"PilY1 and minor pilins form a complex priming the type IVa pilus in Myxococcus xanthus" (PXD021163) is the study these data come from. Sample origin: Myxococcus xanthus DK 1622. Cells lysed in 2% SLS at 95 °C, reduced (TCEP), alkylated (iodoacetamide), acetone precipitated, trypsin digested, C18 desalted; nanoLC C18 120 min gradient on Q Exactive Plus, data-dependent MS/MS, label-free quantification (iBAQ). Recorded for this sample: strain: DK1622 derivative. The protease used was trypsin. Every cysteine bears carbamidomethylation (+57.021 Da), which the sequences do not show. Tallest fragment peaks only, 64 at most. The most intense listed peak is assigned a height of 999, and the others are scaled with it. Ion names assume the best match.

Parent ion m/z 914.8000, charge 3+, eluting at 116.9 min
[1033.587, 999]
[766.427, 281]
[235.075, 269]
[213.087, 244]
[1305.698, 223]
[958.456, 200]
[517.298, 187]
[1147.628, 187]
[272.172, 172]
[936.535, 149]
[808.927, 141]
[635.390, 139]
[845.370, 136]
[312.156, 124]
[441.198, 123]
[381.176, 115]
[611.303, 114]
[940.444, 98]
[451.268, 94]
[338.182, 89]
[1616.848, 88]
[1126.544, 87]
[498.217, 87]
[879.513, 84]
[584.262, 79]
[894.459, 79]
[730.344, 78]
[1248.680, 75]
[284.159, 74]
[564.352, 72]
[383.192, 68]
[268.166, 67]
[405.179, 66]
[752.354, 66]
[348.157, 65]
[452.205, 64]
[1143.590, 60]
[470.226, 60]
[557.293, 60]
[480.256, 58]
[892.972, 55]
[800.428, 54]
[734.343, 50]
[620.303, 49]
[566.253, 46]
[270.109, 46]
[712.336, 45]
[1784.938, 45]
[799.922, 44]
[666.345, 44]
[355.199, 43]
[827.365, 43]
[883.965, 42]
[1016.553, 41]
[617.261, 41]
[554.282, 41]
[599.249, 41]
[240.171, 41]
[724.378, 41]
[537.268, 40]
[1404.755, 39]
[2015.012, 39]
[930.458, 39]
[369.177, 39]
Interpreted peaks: 1033.587 [y9] | 766.427 [y6] | 235.075 [b2] | 213.087 [internal PD] | 1305.698 [y12] | 958.456 [b9] | 517.298 [y9++] | 1147.628 [y10] | 936.535 [y8] | 808.927 [y15++] | 635.390 [y5] | 845.370 [b8] | 312.156 [internal PDV] | 441.198 [internal PDID] | 381.176 [internal PAPD] | 940.444 [b9-H2O] | 451.268 [y3] | 338.182 [y2] | 1616.848 [y15] | 1126.544 [b11] | 879.513 [y7] | 894.459 [b9-CH4SO] | 730.344 [b7] | 1248.680 [y11] | 284.159 [b3-CH4SO] | 564.352 [y4] | 383.192 [internal IGPD] | 268.166 [internal IGP] | 405.179 [b4] | 348.157 [b3] | 470.226 [internal PDVGT] | 892.972 [y17++] | 800.428 [y15-H2O++ 13C] | 270.109 [internal GPD] | 712.336 [b7-H2O] | 1784.938 [y17] | 799.922 [y15-H2O++] | 666.345 [b7-CH4SO] | 827.365 [b8-H2O] | 883.965 [y17-H2O++] | 1016.553 [y9-NH3] | 617.261 [b6] | 554.282 [internal PDIDI] | 599.249 [b6-H2O] | 537.268 [internal PAPDVG] | 930.458 [a9] | 369.177 [internal PDVG]
Peptide candidates:
1. SM(ox)IGPDIDIPAPDVGTNPGIMALLYR (0.99)
Modified residues: oxidation on M2
Calculated mass: 2741.3768 Da
Error: +0.5 ppm
Intensity explained: 83%
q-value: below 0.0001
Protein's organism: Myxococcus xanthus
Precursor neutral mass: 2741.378 Da